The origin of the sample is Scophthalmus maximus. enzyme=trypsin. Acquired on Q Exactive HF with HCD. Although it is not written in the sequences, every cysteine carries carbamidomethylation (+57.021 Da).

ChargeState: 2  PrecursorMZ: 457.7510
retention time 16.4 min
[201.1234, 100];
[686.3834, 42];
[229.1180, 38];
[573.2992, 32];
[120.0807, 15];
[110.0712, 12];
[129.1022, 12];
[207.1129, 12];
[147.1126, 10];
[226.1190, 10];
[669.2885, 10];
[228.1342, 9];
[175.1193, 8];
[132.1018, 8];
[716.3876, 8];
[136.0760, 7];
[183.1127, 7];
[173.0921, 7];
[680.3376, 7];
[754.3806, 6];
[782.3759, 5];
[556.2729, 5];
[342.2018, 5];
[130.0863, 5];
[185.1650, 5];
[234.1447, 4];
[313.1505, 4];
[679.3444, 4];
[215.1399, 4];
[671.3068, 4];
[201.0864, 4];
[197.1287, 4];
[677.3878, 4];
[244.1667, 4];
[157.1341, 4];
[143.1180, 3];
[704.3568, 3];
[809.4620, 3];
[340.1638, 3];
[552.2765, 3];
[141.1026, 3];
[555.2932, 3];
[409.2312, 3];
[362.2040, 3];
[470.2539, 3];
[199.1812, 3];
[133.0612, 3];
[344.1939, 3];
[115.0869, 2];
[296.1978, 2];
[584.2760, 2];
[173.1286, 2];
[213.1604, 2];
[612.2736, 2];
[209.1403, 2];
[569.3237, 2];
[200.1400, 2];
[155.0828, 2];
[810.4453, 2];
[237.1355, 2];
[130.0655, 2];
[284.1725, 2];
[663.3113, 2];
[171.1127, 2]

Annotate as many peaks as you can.
129.1022: y1-H2O, 130.0863: y1-NH3, 147.1126: y1, 200.1400: int LN-CO, 201.1234: a2, 226.1190: int PQ, 228.1342: int LN, 229.1180: b2, 234.1447: y2, 313.1505: int PQS, 340.1638: int NPQ, 342.2018: b3, 344.1939: y3-H2O, 362.2040: y3, 555.2932: y5-H2O, 556.2729: y5-NH3, 573.2992: y5, 686.3834: y6

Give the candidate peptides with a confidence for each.
DLLNPQSK, 0.95

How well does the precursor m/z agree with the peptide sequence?
The expected m/z is 457.7507, making the error +0.6 ppm.